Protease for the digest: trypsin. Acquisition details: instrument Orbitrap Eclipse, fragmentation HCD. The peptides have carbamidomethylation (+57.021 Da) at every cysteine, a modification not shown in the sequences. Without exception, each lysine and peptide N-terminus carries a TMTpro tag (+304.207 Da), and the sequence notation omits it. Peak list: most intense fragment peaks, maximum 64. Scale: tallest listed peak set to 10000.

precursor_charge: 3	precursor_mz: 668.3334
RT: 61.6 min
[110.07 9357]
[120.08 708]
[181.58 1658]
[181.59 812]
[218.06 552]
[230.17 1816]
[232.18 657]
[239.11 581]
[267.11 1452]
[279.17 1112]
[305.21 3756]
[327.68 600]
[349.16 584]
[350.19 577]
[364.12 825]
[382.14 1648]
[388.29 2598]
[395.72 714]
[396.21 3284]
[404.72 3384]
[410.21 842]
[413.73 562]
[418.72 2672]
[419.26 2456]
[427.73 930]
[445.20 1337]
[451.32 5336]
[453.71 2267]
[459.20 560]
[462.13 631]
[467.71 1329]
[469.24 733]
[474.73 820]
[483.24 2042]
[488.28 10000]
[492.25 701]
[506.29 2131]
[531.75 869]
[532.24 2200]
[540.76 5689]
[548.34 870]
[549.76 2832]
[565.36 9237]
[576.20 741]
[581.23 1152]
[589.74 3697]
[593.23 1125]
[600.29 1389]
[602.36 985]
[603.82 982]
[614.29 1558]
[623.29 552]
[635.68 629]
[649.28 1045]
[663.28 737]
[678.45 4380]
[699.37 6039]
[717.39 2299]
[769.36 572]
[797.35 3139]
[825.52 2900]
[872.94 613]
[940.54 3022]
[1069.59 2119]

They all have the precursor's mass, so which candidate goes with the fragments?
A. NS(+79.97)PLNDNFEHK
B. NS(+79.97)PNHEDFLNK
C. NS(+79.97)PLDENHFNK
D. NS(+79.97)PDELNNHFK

Best fit: B

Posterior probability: 99%
Explained peaks: 110.07 (immonium H) | 120.08 (immonium F) | 239.11 (internal HE-28) | 267.11 (internal HE) | 305.21 (whole tag) | 349.16 (internal PNH) | 364.12 (internal HED-18) | 382.14 (internal HED) | 418.72 (b5-98(2+)) | 419.26 (b1) | 451.32 (y1) | 459.20 (b5-17(2+)) | 467.71 (b5(2+)) | 483.24 (b6-98(2+)) | 488.28 (b2-98) | 540.76 (b7-98(2+)) | 548.34 (y2-17) | 565.36 (y2) | 581.23 (b7-17(2+)) | 589.74 (b7(2+)) | 593.23 (internal PNHED) | 603.82 (y7(2+)) | 614.29 (b8-98(2+)) | 635.68 (precursor-98(3+)) | 663.28 (b8(2+)) | 678.45 (y3) | 699.37 (b4-98) | 769.36 (a4) | 797.35 (b4) | 825.52 (y4) | 940.54 (y5) | 1069.59 (y6)